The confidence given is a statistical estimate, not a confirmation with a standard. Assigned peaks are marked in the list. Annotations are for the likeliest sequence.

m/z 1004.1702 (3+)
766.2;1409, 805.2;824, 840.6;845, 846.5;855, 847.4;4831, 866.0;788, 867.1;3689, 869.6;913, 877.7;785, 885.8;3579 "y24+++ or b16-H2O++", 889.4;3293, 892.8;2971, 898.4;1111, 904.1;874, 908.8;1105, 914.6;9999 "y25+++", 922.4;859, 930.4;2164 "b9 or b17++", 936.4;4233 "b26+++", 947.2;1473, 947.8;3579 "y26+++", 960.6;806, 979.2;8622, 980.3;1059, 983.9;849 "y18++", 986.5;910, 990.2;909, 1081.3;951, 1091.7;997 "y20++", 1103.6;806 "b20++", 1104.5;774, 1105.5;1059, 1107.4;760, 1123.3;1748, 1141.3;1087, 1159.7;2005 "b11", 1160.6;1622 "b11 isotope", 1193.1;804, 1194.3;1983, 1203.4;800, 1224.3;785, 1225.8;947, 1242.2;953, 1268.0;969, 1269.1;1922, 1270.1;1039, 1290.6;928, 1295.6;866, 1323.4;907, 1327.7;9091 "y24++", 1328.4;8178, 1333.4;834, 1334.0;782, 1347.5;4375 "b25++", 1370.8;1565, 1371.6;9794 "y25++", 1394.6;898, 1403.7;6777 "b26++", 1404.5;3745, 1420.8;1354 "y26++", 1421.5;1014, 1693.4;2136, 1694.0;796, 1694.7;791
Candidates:
1. GLVSPDM[Oxidation]LTNDIQMKKAM[Oxidation]SIITDSAIEG | 0.45
2. GLVSPDM[Oxidation]LTNDIQM[Oxidation]KKAMSIITDSAIEG | 0.20
3. GLVSPDMLTNDIQM[Oxidation]KKAM[Oxidation]SIITDSAIEG | 0.20
Taxon: Trichococcus patagoniensis
Precursor neutral mass: 3009.489 Da

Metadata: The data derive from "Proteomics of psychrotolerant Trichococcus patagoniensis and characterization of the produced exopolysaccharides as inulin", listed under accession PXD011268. Organism(s): Trichococcus patagoniensis. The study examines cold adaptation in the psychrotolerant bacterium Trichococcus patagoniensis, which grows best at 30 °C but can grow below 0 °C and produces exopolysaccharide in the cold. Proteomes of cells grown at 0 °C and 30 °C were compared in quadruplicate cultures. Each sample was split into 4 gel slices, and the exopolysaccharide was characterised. Peptides were generated by digestion with trypsin. The fragmentation method was CID, and the measurements were made on LTQ Orbitrap. The fragment scans are low resolution (about ±0.5 m/z).